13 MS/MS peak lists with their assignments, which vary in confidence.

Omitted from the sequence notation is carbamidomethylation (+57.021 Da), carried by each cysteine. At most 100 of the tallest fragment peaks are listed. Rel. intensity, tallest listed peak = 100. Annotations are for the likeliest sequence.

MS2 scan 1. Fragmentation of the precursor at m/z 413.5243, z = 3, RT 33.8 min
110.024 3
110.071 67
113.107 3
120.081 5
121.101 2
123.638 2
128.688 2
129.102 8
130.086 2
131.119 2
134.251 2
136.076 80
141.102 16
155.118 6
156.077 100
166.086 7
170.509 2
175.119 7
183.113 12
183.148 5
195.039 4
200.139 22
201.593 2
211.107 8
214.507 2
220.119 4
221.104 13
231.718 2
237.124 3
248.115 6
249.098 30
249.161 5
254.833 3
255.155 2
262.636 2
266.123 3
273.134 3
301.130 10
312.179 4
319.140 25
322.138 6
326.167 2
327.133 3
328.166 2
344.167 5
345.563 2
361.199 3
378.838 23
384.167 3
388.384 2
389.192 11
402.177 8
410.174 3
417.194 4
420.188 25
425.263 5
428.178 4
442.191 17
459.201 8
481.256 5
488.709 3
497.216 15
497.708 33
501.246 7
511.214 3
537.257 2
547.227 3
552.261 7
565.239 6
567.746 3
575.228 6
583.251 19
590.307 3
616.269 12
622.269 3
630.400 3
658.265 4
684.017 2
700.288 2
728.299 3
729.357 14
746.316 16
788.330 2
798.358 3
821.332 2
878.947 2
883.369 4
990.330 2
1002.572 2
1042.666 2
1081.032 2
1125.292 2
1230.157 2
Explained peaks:
110.07 H immonium
136.08 Y immonium
156.08 y(1)
200.14 a(2)
201.59 y(3)-H2O^2
211.11 b(2)-NH3
266.12 QH internal
301.13 y(2)-H2O
319.14 y(2)
327.13 YY internal
402.18 y(3)-H2O
410.17 YYT-H2O internal
420.19 y(3)
428.18 YYT internal
442.19 y(6)^2
497.22 y(7)-H2O^2
497.71 y(7)-NH3^2
565.24 y(4)-H2O
583.25 y(4)
728.30 y(5)-H2O
746.32 y(5)
883.37 y(6)
Best candidate: NLQHYYTYH (high)
Formula: C58H75N15O16

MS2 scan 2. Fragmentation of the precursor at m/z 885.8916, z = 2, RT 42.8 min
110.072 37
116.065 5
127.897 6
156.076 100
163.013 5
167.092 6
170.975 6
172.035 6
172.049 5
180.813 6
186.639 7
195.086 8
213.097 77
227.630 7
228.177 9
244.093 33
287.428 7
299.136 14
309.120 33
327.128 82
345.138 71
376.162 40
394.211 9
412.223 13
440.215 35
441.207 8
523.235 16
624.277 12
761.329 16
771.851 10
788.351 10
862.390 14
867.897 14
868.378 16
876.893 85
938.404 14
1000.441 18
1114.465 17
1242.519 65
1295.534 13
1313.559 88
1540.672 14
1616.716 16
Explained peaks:
110.07 H immonium
156.08 y(1)
195.09 y(2)-H2O
213.10 y(2)
244.09 b(2)
327.13 b(3)-H2O
345.14 b(3)
376.16 y(3)
440.22 b(4)-H2O
523.24 y(4)
624.28 y(5)
761.33 y(6)
862.39 y(7)
876.89 prec-H2O^2
1114.47 y(9)
1242.52 y(11)
1295.53 y(12)-H2O
1313.56 y(12)
1540.67 b(14)-H2O
Best candidate: ENTIAGAN[+0.9840]HTHTFYGH (high)
Formula: C77H107N23O26

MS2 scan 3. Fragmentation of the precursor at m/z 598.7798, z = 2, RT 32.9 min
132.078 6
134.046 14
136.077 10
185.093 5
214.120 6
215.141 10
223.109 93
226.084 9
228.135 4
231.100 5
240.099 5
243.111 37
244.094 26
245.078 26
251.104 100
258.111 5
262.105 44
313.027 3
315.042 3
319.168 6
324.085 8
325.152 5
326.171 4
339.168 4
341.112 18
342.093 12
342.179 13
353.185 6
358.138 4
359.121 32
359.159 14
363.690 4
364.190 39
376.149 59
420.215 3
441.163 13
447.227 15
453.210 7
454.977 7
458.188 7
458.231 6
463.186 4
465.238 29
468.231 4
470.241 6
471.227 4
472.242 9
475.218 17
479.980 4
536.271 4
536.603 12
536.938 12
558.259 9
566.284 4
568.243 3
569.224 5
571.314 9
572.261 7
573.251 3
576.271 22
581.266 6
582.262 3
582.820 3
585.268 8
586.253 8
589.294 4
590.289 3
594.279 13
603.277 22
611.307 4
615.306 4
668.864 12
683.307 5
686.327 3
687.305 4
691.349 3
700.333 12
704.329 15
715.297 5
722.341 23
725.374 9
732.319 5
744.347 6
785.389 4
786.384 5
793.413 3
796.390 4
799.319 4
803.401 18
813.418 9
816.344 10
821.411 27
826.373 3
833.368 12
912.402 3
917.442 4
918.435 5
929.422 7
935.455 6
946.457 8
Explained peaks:
134.05 y(1)
136.08 Y immonium
214.12 VN internal
215.14 LT internal
223.11 a(2)
228.14 QV internal
231.10 TE internal
240.10 EQ-H2O internal
243.11 NQ internal
244.09 y(2)-H2O
245.08 y(2)-NH3
251.10 b(2)
258.11 EQ internal
262.11 y(2)
342.18 QVN internal
358.14 y(3)-H2O
359.12 y(3)-NH3
359.16 TEQ internal
364.19 b(3)
376.15 y(3)
447.23 b(4)-H2O
458.19 y(4)-NH3
458.23 TEQV internal
465.24 b(4)
470.24 QVNQ internal
471.23 EQVN internal
472.24 LTEQ internal
475.22 y(4)
566.28 a(5)
576.27 b(5)-H2O
585.27 y(5)-H2O
586.25 y(5)-NH3
594.28 b(5)
603.28 y(5)
704.33 b(6)-H2O
715.30 y(6)-NH3
722.34 b(6)
732.32 y(6)
793.41 a(7)
803.40 b(7)-H2O
816.34 y(7)-NH3
821.41 b(7)
833.37 y(7)
917.44 b(8)-H2O
918.44 b(8)-NH3
929.42 y(8)-NH3
935.46 b(8)
946.46 y(8)
Best candidate: SYLTEQVNQD (high)
Formula: C50H77N13O21

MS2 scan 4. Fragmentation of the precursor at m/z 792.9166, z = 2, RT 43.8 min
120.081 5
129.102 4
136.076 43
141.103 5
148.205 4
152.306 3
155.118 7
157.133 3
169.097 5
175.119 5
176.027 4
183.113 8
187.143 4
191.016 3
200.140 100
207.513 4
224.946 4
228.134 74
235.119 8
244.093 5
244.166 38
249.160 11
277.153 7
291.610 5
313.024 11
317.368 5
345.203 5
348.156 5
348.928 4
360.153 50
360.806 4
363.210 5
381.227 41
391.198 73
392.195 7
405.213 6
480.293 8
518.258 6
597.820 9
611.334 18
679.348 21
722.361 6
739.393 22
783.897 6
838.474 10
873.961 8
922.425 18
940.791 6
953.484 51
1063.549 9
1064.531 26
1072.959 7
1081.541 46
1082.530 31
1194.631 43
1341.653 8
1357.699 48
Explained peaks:
129.10 y(1)-H2O
136.08 Y immonium
200.14 a(2)
228.13 b(2)
235.12 HP internal
244.09 QD internal
244.17 y(2)
249.16 IY-CO internal
277.15 IY internal
381.23 y(3)
391.20 b(3)
405.21 YLQ internal
480.29 y(4)
597.82 y(10)^2
611.33 y(5)
679.35 y(11)^2
722.36 y(6)-NH3
739.39 y(6)
953.48 y(8)
1081.54 y(9)
1194.63 y(10)
1341.65 b(11)
1357.70 y(11)
Best candidate: NIYLQDVQMVHPK (high)
Formula: C71H113N19O20S

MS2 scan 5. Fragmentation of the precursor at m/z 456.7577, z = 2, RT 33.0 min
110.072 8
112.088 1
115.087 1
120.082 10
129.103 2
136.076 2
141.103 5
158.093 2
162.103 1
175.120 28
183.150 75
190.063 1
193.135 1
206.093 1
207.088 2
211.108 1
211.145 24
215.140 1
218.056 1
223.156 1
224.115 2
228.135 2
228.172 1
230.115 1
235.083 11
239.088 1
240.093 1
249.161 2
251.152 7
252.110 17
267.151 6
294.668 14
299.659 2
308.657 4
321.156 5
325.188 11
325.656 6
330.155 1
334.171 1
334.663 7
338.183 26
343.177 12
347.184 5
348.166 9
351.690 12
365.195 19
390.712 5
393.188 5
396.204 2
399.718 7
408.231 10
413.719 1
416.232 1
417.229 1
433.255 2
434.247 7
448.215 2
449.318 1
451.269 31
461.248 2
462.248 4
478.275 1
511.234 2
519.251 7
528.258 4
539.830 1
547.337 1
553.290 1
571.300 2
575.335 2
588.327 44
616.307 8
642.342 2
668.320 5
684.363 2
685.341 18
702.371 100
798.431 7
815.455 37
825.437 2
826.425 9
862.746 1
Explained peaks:
110.07 H immonium
112.09 R-NH3 immonium
136.08 Y immonium
158.09 y(1)-NH3
175.12 y(1)
183.15 a(2)
193.14 b(2)-H2O
211.15 b(2)
223.16 HL-CO internal
224.12 NH-CO internal
228.14 LN internal
251.15 HL internal
252.11 NH internal
294.67 y(4)^2
321.16 y(2)-NH3
325.19 b(3)
338.18 y(2)
343.18 y(5)-NH3^2
351.69 y(5)^2
365.20 LNH internal
399.72 y(6)-NH3^2
408.23 y(6)^2
433.26 y(3)-H2O
451.27 y(3)
462.25 b(4)
528.26 NHLY internal
547.34 a(5)
571.30 y(4)-NH3
575.34 b(5)
588.33 y(4)
685.34 y(5)-NH3
702.37 y(5)
798.43 y(6)-NH3
815.46 y(6)
Best candidate: PLNHLYR (high)
Formula: C42H65N13O10

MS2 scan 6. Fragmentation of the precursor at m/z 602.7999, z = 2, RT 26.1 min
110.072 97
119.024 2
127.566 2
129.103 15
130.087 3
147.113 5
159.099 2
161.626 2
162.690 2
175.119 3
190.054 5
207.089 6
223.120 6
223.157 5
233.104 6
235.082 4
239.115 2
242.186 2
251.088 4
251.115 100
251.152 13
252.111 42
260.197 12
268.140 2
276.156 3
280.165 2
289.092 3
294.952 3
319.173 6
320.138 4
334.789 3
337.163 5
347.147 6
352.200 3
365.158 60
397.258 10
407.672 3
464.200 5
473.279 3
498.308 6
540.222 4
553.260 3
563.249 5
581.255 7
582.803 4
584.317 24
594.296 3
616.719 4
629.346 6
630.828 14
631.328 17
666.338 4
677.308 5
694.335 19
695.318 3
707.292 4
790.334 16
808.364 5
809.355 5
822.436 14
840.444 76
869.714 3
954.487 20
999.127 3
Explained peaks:
110.07 H immonium
129.10 y(1)-H2O
130.09 y(1)-NH3
147.11 y(1)
223.12 a(2)
223.16 HL-CO internal
233.10 b(2)-H2O
239.12 TH internal
242.19 y(2)-H2O
251.12 b(2)
251.15 HL internal
252.11 HN internal
260.20 y(2)
337.16 a(3)
347.15 b(3)-H2O
352.20 THL internal
365.16 b(3)
397.26 y(3)
464.20 b(8)-H2O^2
498.31 y(4)
581.26 PNMTH internal
629.35 y(5)
694.34 PNMTHL internal
707.29 b(6)
790.33 b(7)-H2O
822.44 y(7)-H2O
840.44 y(7)
954.49 y(8)
Best candidate: [+42.0106]-AHNPNMTHLK (high)
Formula: C51H81N17O15S

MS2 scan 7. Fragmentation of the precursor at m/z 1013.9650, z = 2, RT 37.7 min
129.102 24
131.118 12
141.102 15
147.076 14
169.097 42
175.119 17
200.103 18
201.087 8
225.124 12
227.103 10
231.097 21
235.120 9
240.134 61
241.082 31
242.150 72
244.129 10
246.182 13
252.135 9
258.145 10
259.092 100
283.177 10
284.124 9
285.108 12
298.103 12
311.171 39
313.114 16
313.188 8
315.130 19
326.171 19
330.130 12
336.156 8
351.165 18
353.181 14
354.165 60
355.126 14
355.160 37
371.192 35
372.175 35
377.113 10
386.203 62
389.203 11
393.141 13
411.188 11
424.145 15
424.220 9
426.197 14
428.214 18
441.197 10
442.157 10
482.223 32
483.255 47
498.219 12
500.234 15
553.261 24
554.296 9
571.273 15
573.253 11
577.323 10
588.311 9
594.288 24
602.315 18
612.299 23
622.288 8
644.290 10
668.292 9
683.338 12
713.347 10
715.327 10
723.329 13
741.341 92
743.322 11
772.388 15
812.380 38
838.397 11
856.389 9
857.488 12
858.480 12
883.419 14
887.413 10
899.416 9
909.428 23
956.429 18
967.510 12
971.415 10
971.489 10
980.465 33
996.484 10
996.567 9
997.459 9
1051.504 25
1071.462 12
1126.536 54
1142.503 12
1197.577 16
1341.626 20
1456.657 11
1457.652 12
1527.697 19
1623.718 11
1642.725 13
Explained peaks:
147.08 y(2)
200.10 y(3)-H2O
231.10 a(2)
240.13 APA internal
241.08 b(2)-H2O
259.09 b(2)
311.17 APAA internal
313.19 LQA internal
315.13 QAN[+0.9840] internal
353.18 ELQ-H2O internal
354.17 b(3)-H2O
355.16 PAAD internal
371.19 ELQ internal
372.18 b(3)
386.20 y(5)
428.21 LQAN[+0.9840] internal
482.22 b(4)-H2O
483.26 PAADK internal
500.23 b(4)
553.26 b(5)-H2O
571.27 b(5)
612.30 PAADKE internal
644.29 y(7)
668.29 b(6)-H2O
715.33 a(7)
743.32 b(7)
772.39 y(8)
887.41 y(9)
1126.54 y(12)
1197.58 y(13)
1341.63 y(15)
1456.66 y(16)
1457.65 y(16) iso1
1527.70 y(17)
1623.72 b(16)-H2O
Best candidate: EELQAN[+0.9840]GSAPAADKEEPAAAG (high)
Formula: C83H131N23O36

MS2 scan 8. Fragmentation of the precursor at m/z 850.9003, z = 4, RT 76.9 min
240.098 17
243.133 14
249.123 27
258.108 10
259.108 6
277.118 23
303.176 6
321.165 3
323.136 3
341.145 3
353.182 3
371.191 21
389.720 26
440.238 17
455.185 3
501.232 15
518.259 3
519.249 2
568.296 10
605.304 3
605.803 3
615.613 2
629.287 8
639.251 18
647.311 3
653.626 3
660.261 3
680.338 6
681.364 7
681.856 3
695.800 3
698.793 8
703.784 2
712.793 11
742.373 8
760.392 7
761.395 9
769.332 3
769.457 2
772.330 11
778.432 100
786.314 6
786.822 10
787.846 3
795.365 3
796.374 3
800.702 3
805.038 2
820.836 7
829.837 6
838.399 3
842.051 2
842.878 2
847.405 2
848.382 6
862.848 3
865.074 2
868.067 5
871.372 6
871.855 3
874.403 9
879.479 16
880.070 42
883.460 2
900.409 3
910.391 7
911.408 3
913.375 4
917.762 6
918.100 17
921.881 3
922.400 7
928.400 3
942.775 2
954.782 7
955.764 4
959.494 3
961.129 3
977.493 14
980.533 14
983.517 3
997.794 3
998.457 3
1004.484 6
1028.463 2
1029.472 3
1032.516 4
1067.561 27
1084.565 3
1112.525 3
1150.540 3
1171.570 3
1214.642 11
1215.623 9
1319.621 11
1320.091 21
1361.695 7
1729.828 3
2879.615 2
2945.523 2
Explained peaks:
303.18 y(2)
353.18 LEQ-H2O internal
371.19 LEQ internal
389.72 y(6)^2
440.24 y(3)
518.26 FLEQ internal
519.25 EFLE internal
568.30 y(4)
653.63 y(16)^3
761.40 y(6)-NH3
778.43 y(6)
796.37 y(13)^2
847.41 b(6)
879.48 y(7)
980.53 y(8)
1067.56 y(9)
1214.64 y(10)
1361.70 y(11)
Best candidate: [+42.0106]-QMREFLEQLPKDDHDDFFSTTPLQHQR (fairly high)
Formula: C149H222N42O48S

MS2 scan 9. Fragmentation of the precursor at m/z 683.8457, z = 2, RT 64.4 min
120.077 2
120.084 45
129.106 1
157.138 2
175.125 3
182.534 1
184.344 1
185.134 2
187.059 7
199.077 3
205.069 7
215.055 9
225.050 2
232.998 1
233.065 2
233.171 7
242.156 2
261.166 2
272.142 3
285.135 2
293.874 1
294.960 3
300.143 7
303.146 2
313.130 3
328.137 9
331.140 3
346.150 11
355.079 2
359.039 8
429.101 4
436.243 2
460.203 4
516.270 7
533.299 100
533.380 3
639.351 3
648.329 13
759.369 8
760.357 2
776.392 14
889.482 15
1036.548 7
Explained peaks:
303.15 a(2)
313.13 b(2)-H2O
331.14 b(2)
436.24 y(7)-H2O^2
460.20 b(3)-H2O
759.37 y(6)-NH3
889.48 y(7)
1036.55 y(8)
Best candidate: [+42.0106]-KCFLQDVMKR (low)

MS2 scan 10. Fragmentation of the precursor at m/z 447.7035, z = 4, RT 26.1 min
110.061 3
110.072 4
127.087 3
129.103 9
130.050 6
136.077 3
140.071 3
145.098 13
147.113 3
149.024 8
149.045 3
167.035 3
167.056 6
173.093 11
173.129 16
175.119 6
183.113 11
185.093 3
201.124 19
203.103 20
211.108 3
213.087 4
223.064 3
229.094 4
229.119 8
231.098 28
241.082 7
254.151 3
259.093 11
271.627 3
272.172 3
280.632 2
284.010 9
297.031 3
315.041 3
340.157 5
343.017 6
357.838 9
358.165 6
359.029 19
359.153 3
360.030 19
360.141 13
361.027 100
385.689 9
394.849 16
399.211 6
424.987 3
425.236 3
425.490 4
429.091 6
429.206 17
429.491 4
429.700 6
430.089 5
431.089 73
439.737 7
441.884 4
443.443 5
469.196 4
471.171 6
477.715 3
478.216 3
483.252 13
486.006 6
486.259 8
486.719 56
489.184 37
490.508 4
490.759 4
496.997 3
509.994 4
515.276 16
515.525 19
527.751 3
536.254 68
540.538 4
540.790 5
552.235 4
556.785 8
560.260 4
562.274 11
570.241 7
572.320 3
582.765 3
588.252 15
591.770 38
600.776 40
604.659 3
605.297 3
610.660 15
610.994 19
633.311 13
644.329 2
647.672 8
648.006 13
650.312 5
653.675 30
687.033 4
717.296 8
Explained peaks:
110.07 H immonium
136.08 Y immonium
175.12 y(1)
203.10 a(2)
213.09 b(2)-H2O
231.10 b(2)
357.84 y(9)^3
360.14 b(3)
385.69 y(6)^2
399.21 y(3)
429.21 y(7)^2
443.44 prec-NH3^4
471.17 b(4)-H2O
477.72 y(8)-H2O^2
478.22 y(8)-H2O^2 iso1
486.72 y(8)^2
489.18 b(4)
536.25 y(9)^2
560.26 a(5)
562.27 y(4)
570.24 b(5)-H2O
588.25 b(5)
591.77 y(10)-H2O^2
600.78 y(10)^2
633.31 y(5)
650.31 y(11)^2
717.30 b(6)
Best candidate: TEEEVEVDSHAYSHR (high)
Formula: C74H110N22O30

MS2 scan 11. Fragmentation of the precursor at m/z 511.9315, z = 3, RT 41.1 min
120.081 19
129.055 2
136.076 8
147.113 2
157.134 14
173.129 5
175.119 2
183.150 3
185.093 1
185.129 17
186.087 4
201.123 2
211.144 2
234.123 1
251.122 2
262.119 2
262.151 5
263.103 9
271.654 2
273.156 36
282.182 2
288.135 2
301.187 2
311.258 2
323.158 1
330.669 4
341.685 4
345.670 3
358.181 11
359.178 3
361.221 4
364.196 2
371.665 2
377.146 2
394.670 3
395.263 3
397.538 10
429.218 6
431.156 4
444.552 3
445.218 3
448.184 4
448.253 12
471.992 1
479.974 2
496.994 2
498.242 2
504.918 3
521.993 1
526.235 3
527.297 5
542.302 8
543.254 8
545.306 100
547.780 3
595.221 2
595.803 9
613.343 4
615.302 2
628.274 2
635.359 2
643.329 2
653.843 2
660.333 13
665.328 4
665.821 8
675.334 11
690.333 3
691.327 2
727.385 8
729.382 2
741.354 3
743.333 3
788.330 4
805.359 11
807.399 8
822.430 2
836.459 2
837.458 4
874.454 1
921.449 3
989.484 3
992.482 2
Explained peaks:
120.08 F immonium
157.13 a(2)
175.12 y(1)
183.15 PL-CO internal
185.09 PS internal
185.13 b(2)
186.09 AN internal
211.14 PL internal
234.12 NF-CO internal
262.12 NF internal
262.15 y(2)
263.10 FD internal
273.16 y(5)^2
282.18 b(3)
330.67 y(6)^2
358.18 PLM[+15.9949] internal
361.22 y(3)
377.15 NFD internal
395.26 b(4)
429.22 APLM[+15.9949] internal
448.18 ANFD internal
448.25 y(4)
527.30 y(5)-H2O
542.30 b(5)
545.31 y(5)
613.34 b(6)
643.33 y(12)-CH4SO^2
660.33 y(6)
675.33 y(12)^2
690.33 PLM[+15.9949]ANF internal
727.39 b(7)
807.40 y(7)
874.45 b(8)
921.45 y(8)
989.48 b(9)
992.48 y(9)
Best candidate: IAPLM[+15.9949]ANFDPSVSR (high)
Formula: C67H108N18O21S

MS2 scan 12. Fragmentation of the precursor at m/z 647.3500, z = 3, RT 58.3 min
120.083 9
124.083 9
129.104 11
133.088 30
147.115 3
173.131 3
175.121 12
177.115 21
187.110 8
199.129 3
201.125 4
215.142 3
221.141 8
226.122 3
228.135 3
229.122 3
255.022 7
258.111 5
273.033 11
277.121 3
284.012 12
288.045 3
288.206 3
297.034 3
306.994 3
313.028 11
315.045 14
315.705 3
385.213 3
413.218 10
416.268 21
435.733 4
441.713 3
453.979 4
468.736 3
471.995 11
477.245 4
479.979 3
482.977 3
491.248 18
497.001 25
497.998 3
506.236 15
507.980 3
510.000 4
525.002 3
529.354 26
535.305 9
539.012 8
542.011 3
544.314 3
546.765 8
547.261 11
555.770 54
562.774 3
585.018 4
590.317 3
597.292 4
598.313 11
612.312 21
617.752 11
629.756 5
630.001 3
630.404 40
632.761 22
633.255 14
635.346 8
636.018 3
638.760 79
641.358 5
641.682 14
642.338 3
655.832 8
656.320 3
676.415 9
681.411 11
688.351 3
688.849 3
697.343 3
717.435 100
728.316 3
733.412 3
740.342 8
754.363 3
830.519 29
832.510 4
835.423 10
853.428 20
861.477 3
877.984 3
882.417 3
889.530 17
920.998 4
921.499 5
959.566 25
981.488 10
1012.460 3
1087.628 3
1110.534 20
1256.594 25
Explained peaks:
173.13 SI-CO internal
175.12 y(1)
187.11 b(2)
201.13 SI internal
215.14 TI internal
226.12 b(3)-H2O
258.11 QE internal
288.21 y(2)
315.71 y(5)^2
416.27 y(3)
491.25 b(10)^2
529.35 y(4)
535.31 y(9)-H2O^2
544.31 y(9)^2
546.77 b(11)-H2O^2
547.26 b(11)-NH3^2
555.77 b(11)^2
612.31 b(12)^2
630.40 y(5)
641.68 prec-NH3^3
655.83 b(13)^2
697.34 b(14)-H2O^2
717.44 y(6)
740.34 b(8)
830.52 y(7)
835.42 b(9)-H2O
853.43 b(9)
921.00 y(17)^2
921.50 y(17)^2 iso1
959.57 y(8)
981.49 b(10)
1087.63 y(9)
1110.53 b(11)
Best candidate: VSGSHQGSIQELSTIQIR (high)
Formula: C81H138N26O29

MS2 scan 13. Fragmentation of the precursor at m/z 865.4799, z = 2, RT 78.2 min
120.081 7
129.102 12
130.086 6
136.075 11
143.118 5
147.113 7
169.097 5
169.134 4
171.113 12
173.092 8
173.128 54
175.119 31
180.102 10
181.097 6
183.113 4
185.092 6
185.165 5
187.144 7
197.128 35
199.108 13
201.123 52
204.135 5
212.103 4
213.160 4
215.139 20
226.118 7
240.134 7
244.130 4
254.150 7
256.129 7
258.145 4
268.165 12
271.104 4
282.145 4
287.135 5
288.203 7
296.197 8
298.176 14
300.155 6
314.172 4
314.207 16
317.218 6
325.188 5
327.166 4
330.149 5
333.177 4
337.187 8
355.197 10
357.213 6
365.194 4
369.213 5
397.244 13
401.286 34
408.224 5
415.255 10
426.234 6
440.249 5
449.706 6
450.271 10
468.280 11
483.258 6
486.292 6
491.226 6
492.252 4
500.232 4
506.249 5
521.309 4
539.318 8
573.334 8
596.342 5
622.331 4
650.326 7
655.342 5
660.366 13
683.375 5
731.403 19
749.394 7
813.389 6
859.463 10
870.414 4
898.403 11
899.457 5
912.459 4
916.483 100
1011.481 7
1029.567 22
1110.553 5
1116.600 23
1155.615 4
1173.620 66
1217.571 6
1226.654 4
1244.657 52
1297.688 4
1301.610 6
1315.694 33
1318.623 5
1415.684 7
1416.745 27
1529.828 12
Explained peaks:
143.12 IG-CO internal
171.11 IG internal
173.09 TA internal
173.13 a(2)
175.12 y(1)
183.11 b(2)-H2O
185.17 VL-CO internal
187.14 LT-CO internal
197.13 LT-H2O internal
201.12 b(2)
213.16 VL internal
215.14 LT internal
226.12 TAA-H2O internal
240.13 GSI-H2O internal
244.13 TAA internal
258.15 GSI internal
287.14 QAS internal
288.20 y(2)
296.20 b(3)-H2O
314.21 b(3)
357.21 LTAA internal
397.24 b(4)-H2O
401.29 y(3)
415.26 b(4)
468.28 b(5)-H2O
486.29 b(5)
539.32 b(6)-H2O
573.33 y(5)
596.34 b(7)-H2O
660.37 y(6)
683.38 b(8)-H2O
731.40 y(7)
859.46 y(8)
899.46 y(9)-NH3
916.48 y(9)
1029.57 y(10)
1116.60 y(11)
1155.62 y(12)-H2O
1173.62 y(12)
1226.65 y(13)-H2O
1244.66 y(13)
1297.69 y(14)-H2O
1315.69 y(14)
1416.75 y(15)
1529.83 y(16)
Best candidate: TVLTAAGSIGQASGDLLR (high)
Formula: C73H128N22O26

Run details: Source organism: Homo sapiens. Frag. method: HCD.